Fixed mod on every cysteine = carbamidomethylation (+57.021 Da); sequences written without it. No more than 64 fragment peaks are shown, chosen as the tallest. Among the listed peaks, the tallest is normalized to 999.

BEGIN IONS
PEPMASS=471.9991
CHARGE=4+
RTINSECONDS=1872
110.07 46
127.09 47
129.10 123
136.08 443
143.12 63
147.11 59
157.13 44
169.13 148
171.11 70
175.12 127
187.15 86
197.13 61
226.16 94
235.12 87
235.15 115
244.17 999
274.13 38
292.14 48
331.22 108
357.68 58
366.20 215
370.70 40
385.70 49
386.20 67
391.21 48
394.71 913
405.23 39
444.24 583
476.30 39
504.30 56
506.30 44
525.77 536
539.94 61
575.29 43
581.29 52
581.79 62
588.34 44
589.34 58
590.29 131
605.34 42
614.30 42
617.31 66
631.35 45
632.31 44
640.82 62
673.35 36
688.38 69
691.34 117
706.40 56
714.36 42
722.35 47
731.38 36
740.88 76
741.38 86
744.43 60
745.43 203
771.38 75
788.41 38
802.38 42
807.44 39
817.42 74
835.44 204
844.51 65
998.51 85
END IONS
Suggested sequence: LGPHVTTEYVGPSSERR (almost certain)
Theoretical neutral mass: 1883.9490 Da
Explained intensity: 66%
Organism: Homo sapiens
Measured neutral mass: 1883.967 Da
Order not shown by the fragments: L1-G2, P12-E15
Peak annotations: {"y_7 2+": 394.71, "y_8 2+": 444.24, "y_9 2+": 525.77, "imm Y": 136.08, "y_6 2+": 366.20, "b_8": 835.44, "y_10 2+": 590.29, "y_1": 175.12, "y_12 2+": 691.34, "y_2": 331.22, "internal-PH": 235.12, "y_13 2+ iso1": 741.38, "b_9": 998.51, "y_13 2+": 740.88, "y_7-NH3": 771.38, "b_8-H2O": 817.42, "b_2": 171.11, "b_7-H2O": 688.38, "y_7-NH3 2+": 386.20, "y_5-NH3": 617.31, "a_2": 143.12, "y_11 2+": 640.82, "y_10-H2O 2+ iso1": 581.79, "y_14 3+": 539.94, "y_6-NH3 2+": 357.68, "b_5": 504.30, "b_7": 706.40, "y_10-H2O 2+": 581.29, "y_7-H2O 2+": 385.70, "internal-GPH": 292.14, "internal-GPHV": 391.21, "imm H": 110.07, "y_11-NH3 2+": 632.31, "b_6": 605.34, "y_6-NH3": 714.36, "a_8": 807.44, "a_5": 476.30, "b_4": 405.23, "y_7": 788.41, "y_6": 731.38}

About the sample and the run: Source organism: Homo sapiens. The proteins had been digested by trypsin. The spectra were recorded with HCD fragmentation.